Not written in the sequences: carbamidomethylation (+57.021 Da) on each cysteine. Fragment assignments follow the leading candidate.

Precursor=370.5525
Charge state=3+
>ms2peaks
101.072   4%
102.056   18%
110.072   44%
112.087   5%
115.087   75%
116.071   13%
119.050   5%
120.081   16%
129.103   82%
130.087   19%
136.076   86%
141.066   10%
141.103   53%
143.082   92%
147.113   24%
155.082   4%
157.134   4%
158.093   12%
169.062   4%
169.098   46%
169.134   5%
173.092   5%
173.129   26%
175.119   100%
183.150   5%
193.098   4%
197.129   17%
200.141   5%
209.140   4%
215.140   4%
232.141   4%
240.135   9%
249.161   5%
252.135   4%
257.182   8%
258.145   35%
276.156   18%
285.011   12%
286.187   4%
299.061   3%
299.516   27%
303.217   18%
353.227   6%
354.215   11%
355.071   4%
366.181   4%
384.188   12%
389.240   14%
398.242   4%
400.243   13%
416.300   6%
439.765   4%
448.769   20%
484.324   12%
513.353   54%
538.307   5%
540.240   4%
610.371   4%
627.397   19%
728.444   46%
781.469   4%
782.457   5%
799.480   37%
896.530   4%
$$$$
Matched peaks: 175.119 is y(1) | 303.217 is y(2) | 416.300 is y(3) | 513.353 is y(4) | 257.182 is y(4)²⁺ | 627.397 is y(5) | 728.444 is y(6) | 799.480 is y(7) | 400.243 is y(7)²⁺ | 896.530 is y(8) | 448.769 is y(8)²⁺ | 299.516 is y(8)³⁺ | 143.082 is b(2) | 158.093 is y(1)-NH3 | 286.187 is y(2)-NH3 | 200.141 is y(3)-NH3²⁺ | 610.371 is y(5)-NH3 | 781.469 is y(7)-H2O | 782.457 is y(7)-NH3 | 439.765 is y(8)-H2O²⁺ | 115.087 is a(2) | 141.103 is AP-CO internal | 155.082 is AT-H2O internal | 169.098 is AP internal | 173.092 is AT internal | 240.135 is AAP internal | 384.188 is PATN internal | 112.087 is immonium R-NH3
Top hit: AAAPATNPLKR
Reliability: 99%
Modifications: none; Formula: C48H84N16O14; Theoretical neutral mass: 1108.6353 Da; Precursor mass error: +0.3 ppm; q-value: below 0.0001; Organism: Neurospora crassa; Residues whose order the peaks leave open: none

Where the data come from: The analysed material came from Neurospora crassa. Conditions of this sample: strain: FGSC 2489; genotype: wild type; medium: Vogel's salts, pre-grown on 2% sucrose; treatment: D-xylose; dose: 2 mM; time: 2 minute. The peptides result from digestion with trypsin. Mass spectrometer used: Q Exactive.